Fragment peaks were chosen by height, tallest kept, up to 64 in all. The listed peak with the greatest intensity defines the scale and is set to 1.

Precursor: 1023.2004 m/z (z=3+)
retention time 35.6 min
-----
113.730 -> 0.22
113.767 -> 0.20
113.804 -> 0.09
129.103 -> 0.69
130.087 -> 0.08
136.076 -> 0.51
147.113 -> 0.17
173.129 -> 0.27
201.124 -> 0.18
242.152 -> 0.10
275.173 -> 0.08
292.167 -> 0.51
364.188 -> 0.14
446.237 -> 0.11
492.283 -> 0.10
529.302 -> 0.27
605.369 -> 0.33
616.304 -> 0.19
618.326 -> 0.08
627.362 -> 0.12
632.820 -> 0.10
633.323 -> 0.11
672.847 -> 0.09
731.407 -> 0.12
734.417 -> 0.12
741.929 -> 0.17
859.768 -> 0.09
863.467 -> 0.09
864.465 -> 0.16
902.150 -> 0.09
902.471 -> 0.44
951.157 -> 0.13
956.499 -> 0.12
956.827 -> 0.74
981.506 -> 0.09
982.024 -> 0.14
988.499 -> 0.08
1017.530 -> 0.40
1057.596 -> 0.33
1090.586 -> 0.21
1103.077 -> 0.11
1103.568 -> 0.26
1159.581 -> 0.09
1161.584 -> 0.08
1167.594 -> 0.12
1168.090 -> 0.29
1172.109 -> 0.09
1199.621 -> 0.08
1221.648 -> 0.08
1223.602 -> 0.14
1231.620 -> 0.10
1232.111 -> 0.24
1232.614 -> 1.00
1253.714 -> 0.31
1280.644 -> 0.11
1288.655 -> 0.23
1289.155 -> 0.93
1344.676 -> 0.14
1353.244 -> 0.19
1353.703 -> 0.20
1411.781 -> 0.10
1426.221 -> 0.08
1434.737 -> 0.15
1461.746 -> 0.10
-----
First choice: SIYKIEENEKEVLVEFRDDITAGNGAK
Posterior probability: 99%
Modifications: none
Formula: C134H215N35O47
Calculated mass: 3066.5510 Da
Precursor mass error: +9.3 ppm
Backbone bonds with an ion: 12 of 26
Protein match: Phosphoribosylaminoimidazole-succinocarboxamide synthase (purC, Q6LZT3)
Protein positions: 22-48
Organism: Methanococcus maripaludis
Measured neutral mass: 3066.579 Da
Order not fixed by the main ion series: S1-I2, N8-E15, F16-D19, T21-A22, G23-N24, G25-A26
Peaks accounted for:
* 147.11 = y1
* 275.17 = y3
* 446.24 = y5
* 618.33 = y7
* 731.41 = y8
* 632.82 = y12(2+)
* 1103.08 = y20(2+)
* 1167.59 = y21(2+)
* 1232.11 = y22(2+)
* 1288.66 = y23(2+)
* 201.12 = b2
* 364.19 = b3
* 492.28 = b4
* 605.37 = b5
* 734.42 = b6
* 902.47 = b15(2+)
* 129.10 = y1-H2O
* 130.09 = y1-NH3
* 1223.60 = y22-NH3(2+)
* 173.13 = a2
* 1017.53 = prec-NH3(3+)
* 136.08 = Imm-Y
* 633.32 = y12(2+) isotope
* 1168.09 = y21(2+) isotope

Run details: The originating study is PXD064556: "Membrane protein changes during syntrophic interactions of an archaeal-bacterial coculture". The study's record names Nitratidesulfovibrio vulgaris str. Hildenborough and Methanococcus maripaludis S2. Sample details: material: whole cells; medium: CCMA medium, anaerobic, 37 °C; time: stationary phase. Peptides were generated by digestion with trypsin. The peptide ions were fragmented by HCD; the mass spectrometer was Orbitrap Exploris 480.